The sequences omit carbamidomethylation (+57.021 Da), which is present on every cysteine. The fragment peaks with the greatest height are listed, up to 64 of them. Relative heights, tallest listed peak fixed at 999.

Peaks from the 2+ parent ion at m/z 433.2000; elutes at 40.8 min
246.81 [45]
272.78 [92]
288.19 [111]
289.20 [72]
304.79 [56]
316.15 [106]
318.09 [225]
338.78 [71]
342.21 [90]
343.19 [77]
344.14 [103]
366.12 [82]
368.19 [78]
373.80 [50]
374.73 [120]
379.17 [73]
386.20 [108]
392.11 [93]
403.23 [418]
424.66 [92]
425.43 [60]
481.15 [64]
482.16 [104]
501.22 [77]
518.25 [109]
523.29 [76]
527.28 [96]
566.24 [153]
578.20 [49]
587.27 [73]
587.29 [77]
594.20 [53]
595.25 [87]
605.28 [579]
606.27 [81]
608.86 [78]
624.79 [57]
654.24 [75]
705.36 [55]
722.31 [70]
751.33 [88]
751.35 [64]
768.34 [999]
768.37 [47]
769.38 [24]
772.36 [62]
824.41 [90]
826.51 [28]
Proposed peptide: PYSDDLR, 99%
PTMs: none; Mass error: -14.2 ppm; Explained intensity: 50%; Cleavages seen: 5 of 6; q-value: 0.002; Specificity: one end was not made by the enzyme; Order not shown by the fragments: L6-R7
Fragment matches: 318.09 int(SDD), 344.14 int(DDL), 386.20 y3-NH3, 403.23 y3, 501.22 y4-NH3, 518.25 y4, 578.20 b5, 587.27 y5-H2O, 605.28 y5, 751.33 y6-NH3, 768.34 y6

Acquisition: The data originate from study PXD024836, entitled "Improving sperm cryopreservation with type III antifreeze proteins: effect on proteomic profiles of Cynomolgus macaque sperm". Conditions of this sample: organism: Macaca fascicularis; material: sperm. Proteolysis was carried out with trypsin. Measured on timsTOF Pro.